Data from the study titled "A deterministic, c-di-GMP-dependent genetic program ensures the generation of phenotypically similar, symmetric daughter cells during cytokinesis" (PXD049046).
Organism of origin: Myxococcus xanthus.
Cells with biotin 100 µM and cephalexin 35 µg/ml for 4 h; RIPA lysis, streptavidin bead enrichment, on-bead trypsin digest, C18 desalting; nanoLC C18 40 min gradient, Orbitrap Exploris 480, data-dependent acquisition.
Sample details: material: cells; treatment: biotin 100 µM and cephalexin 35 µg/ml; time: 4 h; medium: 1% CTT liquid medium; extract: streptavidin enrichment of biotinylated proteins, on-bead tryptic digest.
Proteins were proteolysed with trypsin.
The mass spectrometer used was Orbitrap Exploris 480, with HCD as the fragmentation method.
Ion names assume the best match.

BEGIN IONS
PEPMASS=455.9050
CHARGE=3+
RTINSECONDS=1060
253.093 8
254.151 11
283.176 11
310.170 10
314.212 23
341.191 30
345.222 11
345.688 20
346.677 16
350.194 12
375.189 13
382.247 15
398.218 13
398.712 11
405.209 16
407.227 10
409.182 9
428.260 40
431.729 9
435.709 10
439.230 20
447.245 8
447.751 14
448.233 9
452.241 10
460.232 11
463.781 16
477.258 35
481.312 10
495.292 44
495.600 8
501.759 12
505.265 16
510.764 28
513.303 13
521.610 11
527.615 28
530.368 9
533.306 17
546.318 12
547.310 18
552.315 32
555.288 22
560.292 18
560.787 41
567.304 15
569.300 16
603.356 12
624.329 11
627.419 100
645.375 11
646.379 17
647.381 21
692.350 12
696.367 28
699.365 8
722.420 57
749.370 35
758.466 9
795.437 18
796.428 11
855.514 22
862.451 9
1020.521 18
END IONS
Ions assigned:
m/z 405.209: y3
m/z 533.306: y4
m/z 696.367: y5
m/z 795.437: y6
m/z 398.218: y6++
m/z 447.751: y7++
m/z 505.265: y8++
m/z 569.300: y9++
m/z 560.292: y9-H2O++
m/z 560.787: y9-NH3++
Sequence: DLQDVVYKTER
Estimated probability: 0.99
Modified residues: none
Elemental formula: C59H96N16O21
Calculated mass: 1364.6936 Da
Explained intensity: 16%
Cleavages seen: 7 of 10
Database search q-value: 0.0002
Organism: Myxococcus xanthus
Neutral mass: 1364.693 Da
Probably mixed in: NKPHVNIGTIGHVDHGK/4 at m/z 456.50, with y3 341.191, b4 477.258, y5 555.288, y6 692.350, y7 749.370, y8 862.451, y10 1020.521